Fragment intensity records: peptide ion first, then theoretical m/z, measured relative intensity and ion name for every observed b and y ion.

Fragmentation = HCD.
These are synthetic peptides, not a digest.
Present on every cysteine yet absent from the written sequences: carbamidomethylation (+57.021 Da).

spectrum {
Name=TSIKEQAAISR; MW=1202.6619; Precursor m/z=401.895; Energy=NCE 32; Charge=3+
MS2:
175.119 / 270 <y1>
188.121 / 30 <y3++>
189.087 / 230 <b2>
262.151 / 470 <y2>
302.171 / 20 <b3>
344.187 / 10 <b6++>
375.235 / 669 <y3>
430.266 / 20 <b4>
446.272 / 769 <y4>
451.756 / 629 <y8++>
508.298 / 90 <y9++>
517.309 / 490 <y5>
551.814 / 110 <y10++>
559.309 / 50 <b5>
645.368 / 519 <y6>
687.367 / 60 <b6>
758.404 / 80 <b7>
774.410 / 999 <y7>
902.505 / 260 <y8>
}

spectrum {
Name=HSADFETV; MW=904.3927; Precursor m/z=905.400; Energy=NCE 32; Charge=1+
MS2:
219.134 / 40 <y2>
225.098 / 999 <b2>
296.135 / 250 <b3>
411.162 / 829 <b4>
558.231 / 519 <b5>
687.273 / 649 <b6>
788.321 / 230 <b7>
}

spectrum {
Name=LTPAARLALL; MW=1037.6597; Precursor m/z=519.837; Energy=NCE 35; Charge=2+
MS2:
132.102 / 130 <y1>
215.139 / 150 <b2>
245.186 / 80 <y2>
412.771 / 709 <y8++>
463.295 / 10 <y9++>
585.408 / 30 <y5>
656.445 / 260 <y6>
727.482 / 420 <y7>
794.488 / 40 <b8>
824.535 / 999 <y8>
907.572 / 10 <b9>
925.583 / 20 <y9>
}

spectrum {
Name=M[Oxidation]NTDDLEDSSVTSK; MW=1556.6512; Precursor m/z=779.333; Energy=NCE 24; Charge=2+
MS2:
147.113 / 100 <y1>
234.145 / 230 <y2>
262.086 / 999 <b2>
335.193 / 559 <y3>
363.133 / 350 <b3>
434.261 / 120 <y4>
478.160 / 220 <b4>
521.293 / 170 <y5>
593.187 / 250 <b5>
608.325 / 310 <y6>
648.794 / 30 <y12++>
705.815 / 10 <y13++>
706.271 / 150 <b6>
723.352 / 619 <y7>
835.314 / 100 <b7>
852.395 / 809 <y8>
950.341 / 80 <b8>
965.479 / 410 <y9>
1037.373 / 50 <b9>
1080.505 / 400 <y10>
1124.405 / 30 <b10>
1195.532 / 629 <y11>
1223.473 / 50 <b11>
1296.580 / 609 <y12>
1324.521 / 40 <b12>
1410.623 / 90 <y13>
}

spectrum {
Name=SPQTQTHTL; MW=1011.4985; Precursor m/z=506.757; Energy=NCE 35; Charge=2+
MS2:
132.102 / 90 <y1>
185.092 / 939 <b2>
233.150 / 519 <y2>
300.161 / 20 <y5++>
313.151 / 220 <b3>
370.208 / 509 <y3>
390.685 / 130 <b7++>
414.198 / 120 <b4>
414.714 / 20 <y7++>
441.209 / 190 <b8++>
463.241 / 999 <y8++>
471.256 / 370 <y4>
542.257 / 60 <b5>
599.315 / 180 <y5>
643.305 / 80 <b6>
700.362 / 879 <y6>
780.363 / 40 <b7>
828.421 / 350 <y7>
925.474 / 40 <y8>
}

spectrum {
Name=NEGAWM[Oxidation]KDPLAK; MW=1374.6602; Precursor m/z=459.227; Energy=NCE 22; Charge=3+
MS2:
147.113 / 50 <y1>
214.647 / 40 <y4++>
218.150 / 40 <y2>
244.093 / 200 <b2>
336.208 / 30 <y6++>
409.726 / 40 <y7++>
428.287 / 340 <y4>
474.698 / 30 <b8++>
502.765 / 170 <y8++>
538.284 / 80 <y9++>
543.314 / 40 <y5>
566.795 / 999 <y10++>
631.316 / 220 <y11++>
671.409 / 20 <y6>
}

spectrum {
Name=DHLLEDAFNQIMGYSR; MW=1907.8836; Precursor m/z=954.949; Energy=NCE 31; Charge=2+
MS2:
175.119 / 90 <y1>
253.093 / 999 <b2>
262.151 / 50 <y2>
366.177 / 709 <b3>
425.214 / 40 <y3>
479.261 / 130 <b4>
482.236 / 130 <y4>
608.304 / 110 <b5>
613.276 / 130 <y5>
723.331 / 130 <b6>
794.368 / 70 <b7>
854.419 / 40 <y7>
968.462 / 150 <y8>
1115.530 / 190 <y9>
1183.538 / 50 <b10>
1186.567 / 290 <y10>
1301.594 / 320 <y11>
1430.637 / 509 <y12>
1543.721 / 490 <y13>
1656.805 / 240 <y14>
}

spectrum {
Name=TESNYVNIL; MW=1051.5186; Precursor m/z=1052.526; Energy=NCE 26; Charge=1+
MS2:
231.098 / 60 <b2>
245.186 / 40 <y2>
318.130 / 50 <b3>
359.229 / 40 <y3>
432.173 / 160 <b4>
458.297 / 40 <y4>
595.236 / 779 <b5>
621.361 / 30 <y5>
694.304 / 470 <b6>
808.347 / 360 <b7>
921.431 / 999 <b8>
}

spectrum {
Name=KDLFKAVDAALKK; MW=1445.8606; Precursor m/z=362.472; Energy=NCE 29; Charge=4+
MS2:
147.113 / 481 <y1>
194.650 / 222 <y3++>
230.168 / 333 <y4++>
244.129 / 222 <b2>
265.687 / 851 <y5++>
272.504 / 74 <y8+++>
275.208 / 814 <y2>
315.203 / 74 <y9+++>
323.200 / 370 <y6++>
352.211 / 74 <b6++>
357.213 / 259 <b3>
364.225 / 74 <y10+++>
372.734 / 518 <y7++>
388.292 / 999 <y3>
401.745 / 111 <b7++>
401.920 / 148 <y11+++>
408.253 / 518 <y8++>
434.259 / 37 <b12+++>
440.262 / 296 <y12+++>
459.258 / 518 <b8++>
459.329 / 666 <y4>
472.300 / 185 <y9++>
494.777 / 111 <b9++>
504.282 / 259 <b4>
530.366 / 370 <y5>
545.835 / 296 <y10++>
632.377 / 74 <b5>
645.393 / 814 <y6>
703.414 / 74 <b6>
744.461 / 74 <y7>
815.499 / 148 <y8>
}